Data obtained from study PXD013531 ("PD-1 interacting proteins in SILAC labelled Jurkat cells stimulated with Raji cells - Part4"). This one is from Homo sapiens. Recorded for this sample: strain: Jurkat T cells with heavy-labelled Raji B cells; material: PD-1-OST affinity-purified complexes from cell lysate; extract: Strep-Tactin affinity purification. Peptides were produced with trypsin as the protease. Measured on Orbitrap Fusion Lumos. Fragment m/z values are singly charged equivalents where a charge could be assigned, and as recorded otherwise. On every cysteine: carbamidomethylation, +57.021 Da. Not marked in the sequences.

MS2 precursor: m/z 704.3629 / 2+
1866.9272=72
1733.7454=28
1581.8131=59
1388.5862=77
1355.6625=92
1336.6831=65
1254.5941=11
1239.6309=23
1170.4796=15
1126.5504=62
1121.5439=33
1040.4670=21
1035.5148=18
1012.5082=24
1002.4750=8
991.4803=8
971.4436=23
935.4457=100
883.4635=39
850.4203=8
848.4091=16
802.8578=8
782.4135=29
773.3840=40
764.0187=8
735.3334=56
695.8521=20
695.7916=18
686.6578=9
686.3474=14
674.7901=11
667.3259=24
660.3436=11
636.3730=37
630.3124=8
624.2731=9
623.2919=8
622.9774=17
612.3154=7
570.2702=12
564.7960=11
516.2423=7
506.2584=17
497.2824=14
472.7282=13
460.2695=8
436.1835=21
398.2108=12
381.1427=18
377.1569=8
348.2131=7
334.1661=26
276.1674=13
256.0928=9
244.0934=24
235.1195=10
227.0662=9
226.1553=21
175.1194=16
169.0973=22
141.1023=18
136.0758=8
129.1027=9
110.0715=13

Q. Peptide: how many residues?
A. Peptide length = 13 residues.

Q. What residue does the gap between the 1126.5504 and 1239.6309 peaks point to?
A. The gap is 113.0805, which matches leucine or isoleucine (L/I), residue mass 113.0841.

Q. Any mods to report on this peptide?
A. Yes. Modification(s): a heavy SILAC label on K13.

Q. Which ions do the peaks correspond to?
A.
mz,ion
1336.68,y12
1126.55,y10
883.46,y8
782.41,y7
1012.51,y9
1239.63,y11
169.10,b2
695.85,precursor-17(2+)
141.10,a2
497.28,y4
398.21,y3

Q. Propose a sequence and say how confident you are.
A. APLNETGEVVNEK(+8.01), 99%

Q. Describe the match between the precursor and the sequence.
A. Computed m/z 704.3639, giving -1.4 ppm error.

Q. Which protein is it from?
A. Serine/threonine-protein kinase ATR (ATR, Q13535), residues 2575 to 2587.